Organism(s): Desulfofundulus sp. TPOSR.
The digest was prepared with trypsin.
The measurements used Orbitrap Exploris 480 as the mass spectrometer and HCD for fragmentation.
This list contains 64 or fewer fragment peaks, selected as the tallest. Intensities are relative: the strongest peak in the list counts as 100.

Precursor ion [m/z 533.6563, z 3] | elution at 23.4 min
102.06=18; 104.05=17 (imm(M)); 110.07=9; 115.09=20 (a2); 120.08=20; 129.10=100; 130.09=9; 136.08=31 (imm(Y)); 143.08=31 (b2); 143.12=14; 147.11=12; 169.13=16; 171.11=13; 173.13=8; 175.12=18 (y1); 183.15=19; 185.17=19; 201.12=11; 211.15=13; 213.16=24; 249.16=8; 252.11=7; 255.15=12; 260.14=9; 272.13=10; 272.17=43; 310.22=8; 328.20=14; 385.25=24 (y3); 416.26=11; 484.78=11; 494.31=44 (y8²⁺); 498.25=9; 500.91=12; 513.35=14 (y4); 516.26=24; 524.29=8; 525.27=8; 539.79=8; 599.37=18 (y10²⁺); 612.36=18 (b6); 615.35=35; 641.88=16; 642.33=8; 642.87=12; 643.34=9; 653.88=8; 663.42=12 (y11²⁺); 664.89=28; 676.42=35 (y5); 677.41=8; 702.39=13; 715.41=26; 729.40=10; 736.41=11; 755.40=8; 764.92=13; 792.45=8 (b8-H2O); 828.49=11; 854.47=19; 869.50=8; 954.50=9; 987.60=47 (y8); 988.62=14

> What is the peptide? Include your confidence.
AAMKPIPTLYKPLR (0.98)

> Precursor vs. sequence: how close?
Error in ppm: +5.8 (calculated m/z 533.6532).

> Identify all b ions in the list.
b2 and b6.

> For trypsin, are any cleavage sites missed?
Count: 0.